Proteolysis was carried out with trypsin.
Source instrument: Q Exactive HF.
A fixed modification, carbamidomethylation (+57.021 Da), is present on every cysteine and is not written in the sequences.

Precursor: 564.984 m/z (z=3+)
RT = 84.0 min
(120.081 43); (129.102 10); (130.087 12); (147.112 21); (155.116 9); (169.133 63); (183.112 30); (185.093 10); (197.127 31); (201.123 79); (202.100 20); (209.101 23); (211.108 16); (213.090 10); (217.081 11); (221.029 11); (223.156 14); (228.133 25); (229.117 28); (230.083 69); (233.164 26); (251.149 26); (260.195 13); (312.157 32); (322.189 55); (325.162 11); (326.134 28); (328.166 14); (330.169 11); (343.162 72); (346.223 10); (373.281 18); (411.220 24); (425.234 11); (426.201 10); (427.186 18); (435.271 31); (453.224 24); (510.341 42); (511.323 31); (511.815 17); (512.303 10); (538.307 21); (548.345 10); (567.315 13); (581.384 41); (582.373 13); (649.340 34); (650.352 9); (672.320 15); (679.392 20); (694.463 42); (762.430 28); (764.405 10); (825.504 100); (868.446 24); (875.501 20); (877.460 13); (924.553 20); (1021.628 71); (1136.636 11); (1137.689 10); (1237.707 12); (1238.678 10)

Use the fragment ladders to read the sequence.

A neutral mass of 1691.930 Da follows from the precursor at m/z 564.984 with charge 3+.

y series from the C-terminal end, starting value H2O + H+ (19.018):
y1 147.112: +128.094 = K
y2 260.195: +113.083 = L/I
y3 373.281: +113.086 = L/I
y4 510.341: +137.060 = H
y5 581.384: +71.043 = A
y6 694.463: +113.079 = L/I
y7 825.504: +131.041 = M
y8 924.553: +99.049 = V
y10 1136.636: +212.083 = perhaps D + P (order unknown)
What is left from the last y ion to MH+: 556.30 = a gap of unknown composition

b series read N-terminus first; origin at a proton (1.007):
b2 228.133: +227.126 = perhaps A + R, or L/I + N, or Q + V (order unknown)
b3 343.162: +115.029 = D
b(n) 672.320: +329.158 = a gap of unknown composition
b(n) 868.446: +196.126 = perhaps P + V (order unknown)

Given the precursor mass, the b ion at 343.162 and the y ion at 1136.636 break bonds that are 214.15 apart: perhaps L/I + T (order unknown)
Given the precursor mass, the b ion at 672.320 and the y ion at 1136.636 break bonds that are 115.01 apart: D
Given the precursor mass, the b ion at 672.320 and the y ion at 924.553 break bonds that are 97.07 apart: P

That gives {227.126}D{214.15}DPVMLAHLLK; these steps do not settle the rest. L is written for L/I.

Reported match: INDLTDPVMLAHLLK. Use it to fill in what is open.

- IN: calculated 227.127, observed 227.126
- LT: calculated 214.132, observed 214.15
The whole peptide comes to 1691.928 Da, against 1691.930 measured.

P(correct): 99%
Fragment annotation:
y1-H2O	129.102
y1-NH3	130.087
y1	147.112
b2-NH3	211.108
b2	228.133
y2	260.195
DPV internal	312.157
LAH internal	322.189
b3-NH3	326.134
DLT internal	330.169
b3	343.162
y3	373.281
LAHL internal	435.271
y4	510.341
y9++	511.323
y5	581.384
b6	672.320
y6	694.463
y7	825.504
b8	868.446
y8	924.553
y9	1021.628
y10	1136.636
y11	1237.707